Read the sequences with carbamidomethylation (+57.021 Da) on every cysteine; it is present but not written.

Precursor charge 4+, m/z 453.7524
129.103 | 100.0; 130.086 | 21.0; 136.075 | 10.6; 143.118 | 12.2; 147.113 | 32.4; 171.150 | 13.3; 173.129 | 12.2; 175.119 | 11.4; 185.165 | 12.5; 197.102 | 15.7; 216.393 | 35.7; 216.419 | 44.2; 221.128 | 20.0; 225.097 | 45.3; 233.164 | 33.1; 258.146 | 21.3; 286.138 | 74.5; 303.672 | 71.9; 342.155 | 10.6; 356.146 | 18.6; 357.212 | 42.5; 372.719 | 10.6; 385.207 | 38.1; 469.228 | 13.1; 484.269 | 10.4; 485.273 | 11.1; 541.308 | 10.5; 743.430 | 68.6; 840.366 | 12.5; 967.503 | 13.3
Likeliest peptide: N[Deamidated]GIVVTFISHPEELKK
Match probability: 0.85
Chemical formula: C83H134N20O25; Monoisotopic mass: 1810.9829 Da; Precursor mass error: -1.3 ppm; Backbone bonds with an ion: 6 of 15; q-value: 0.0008; Protein: DEAD/DEAH box helicase (IGS65_001650, A0AAX1K342); Location: 325-340; Measured neutral mass: 1810.980 Da
Labelled peaks:
y1-H2O	129.10
b3	286.14
y6	743.43
a4	357.21
b4	385.21
y1	147.11
a3	258.15
y1-NH3	130.09
internal PEE	356.15
y8	967.50
internal PEEL	469.23
b5	484.27

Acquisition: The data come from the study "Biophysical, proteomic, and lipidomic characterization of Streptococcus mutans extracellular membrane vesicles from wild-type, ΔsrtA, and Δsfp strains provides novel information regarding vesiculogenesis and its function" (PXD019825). Sample species: Streptococcus mutans serotype C. Protease: trypsin. The experiment used Q Exactive HF as its mass spectrometer.